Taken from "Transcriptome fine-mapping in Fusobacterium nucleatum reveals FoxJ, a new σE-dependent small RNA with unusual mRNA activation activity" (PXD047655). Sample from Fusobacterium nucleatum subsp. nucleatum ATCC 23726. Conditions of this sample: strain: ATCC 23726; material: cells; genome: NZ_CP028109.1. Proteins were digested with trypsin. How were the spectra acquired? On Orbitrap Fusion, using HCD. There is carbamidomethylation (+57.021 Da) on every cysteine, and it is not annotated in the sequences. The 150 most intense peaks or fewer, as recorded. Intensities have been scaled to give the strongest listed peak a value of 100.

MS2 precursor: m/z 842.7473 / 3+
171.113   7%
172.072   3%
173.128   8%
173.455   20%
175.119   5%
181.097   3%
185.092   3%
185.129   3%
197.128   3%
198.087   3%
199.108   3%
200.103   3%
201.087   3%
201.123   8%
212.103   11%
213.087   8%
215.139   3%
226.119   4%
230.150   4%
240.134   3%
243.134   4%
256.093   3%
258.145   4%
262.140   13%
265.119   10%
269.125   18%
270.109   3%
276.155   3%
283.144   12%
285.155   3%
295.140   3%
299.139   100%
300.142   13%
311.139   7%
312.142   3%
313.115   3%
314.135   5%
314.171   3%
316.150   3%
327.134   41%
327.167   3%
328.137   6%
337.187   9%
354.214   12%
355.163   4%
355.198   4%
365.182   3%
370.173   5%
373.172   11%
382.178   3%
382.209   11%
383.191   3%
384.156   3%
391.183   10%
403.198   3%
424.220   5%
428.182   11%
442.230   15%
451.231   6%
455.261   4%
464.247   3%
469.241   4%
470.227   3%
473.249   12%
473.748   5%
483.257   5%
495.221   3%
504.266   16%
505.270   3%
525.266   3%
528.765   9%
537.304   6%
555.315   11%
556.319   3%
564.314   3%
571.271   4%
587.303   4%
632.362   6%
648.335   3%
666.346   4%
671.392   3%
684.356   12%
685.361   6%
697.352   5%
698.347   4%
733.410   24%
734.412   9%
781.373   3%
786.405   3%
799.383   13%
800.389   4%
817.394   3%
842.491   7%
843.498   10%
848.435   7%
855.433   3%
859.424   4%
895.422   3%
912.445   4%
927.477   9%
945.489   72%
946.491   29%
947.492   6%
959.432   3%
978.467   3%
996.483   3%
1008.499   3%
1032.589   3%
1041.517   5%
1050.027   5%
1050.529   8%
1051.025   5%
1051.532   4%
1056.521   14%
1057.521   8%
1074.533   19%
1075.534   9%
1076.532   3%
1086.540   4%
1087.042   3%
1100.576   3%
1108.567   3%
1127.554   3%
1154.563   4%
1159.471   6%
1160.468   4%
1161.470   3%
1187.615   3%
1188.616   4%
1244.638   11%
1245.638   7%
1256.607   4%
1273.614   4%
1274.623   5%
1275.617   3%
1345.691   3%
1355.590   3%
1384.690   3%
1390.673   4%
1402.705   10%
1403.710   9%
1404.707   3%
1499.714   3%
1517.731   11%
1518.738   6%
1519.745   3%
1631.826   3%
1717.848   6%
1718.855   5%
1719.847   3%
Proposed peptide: YYTPNGISIDGTGIEPDTKIEDK
Chance of being right: 99%
PTMs: none | Monoisotopic mass: 2525.2173 Da | Intensity explained: 71% | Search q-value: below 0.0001 | Protein: Peptidase, S41 family (ctpA, D5RD53) | Position in protein: 357-379 | Taxon: Fusobacterium nucleatum | Neutral mass: 2525.220 Da
Matched peaks:
ion	m/z
internal GI	171.113
internal NG	172.072
internal IS-28	173.128
internal TP-18	181.097
internal PD-28	185.092
internal TP	199.108
internal IS	201.123
internal PN	212.103
internal PD	213.087
internal IE-28	215.139
internal TK	230.150
internal GIS-18	240.134
internal IE	243.134
internal GIS	258.145
y2	262.140
internal YT	265.119
internal PNG	269.125
internal NGI	285.155
a2	299.139
a2 isotope	300.142
internal PDT	314.135
internal SID	316.150
b2	327.134
b2 isotope	328.137
internal TPNG	370.173
y3-18	373.172
internal PNGI	382.209
y3	391.183
b3	428.182
internal PDTK	442.230
y8-18^2	464.247
internal PNGIS	469.241
y8^2	473.249
y8^2 isotope	473.748
y4	504.266
y4 isotope	505.270
y9-18^2	528.765
internal PDTKI	555.315
internal PDTKI isotope	556.319
y5	632.362
internal PDTKIE	684.356
internal PDTKIE isotope	685.361
y6	733.410
y6 isotope	734.412
y7	848.435
y16^2	859.424
y8-18	927.477
y8	945.489
y8 isotope	946.491
y8 2nd isotope	947.492
y20-17^2	1041.517
y20^2	1050.027
y20^2 isotope	1050.529
y20^2 2nd isotope	1051.025
y20^2 3rd isotope	1051.532
y9-18	1056.521
y9-18 isotope	1057.521
y9	1074.533
y9 isotope	1075.534
y9 2nd isotope	1076.532
y10	1187.615
y10 isotope	1188.616
y11	1244.638
y11 isotope	1245.638
y12	1345.691
y13-18	1384.690
y13	1402.705
y13 isotope	1403.710
y13 2nd isotope	1404.707
y14-18	1499.714
y14	1517.731
y14 isotope	1518.738
y14 2nd isotope	1519.745
y16	1717.848
y16 isotope	1718.855
y16 2nd isotope	1719.847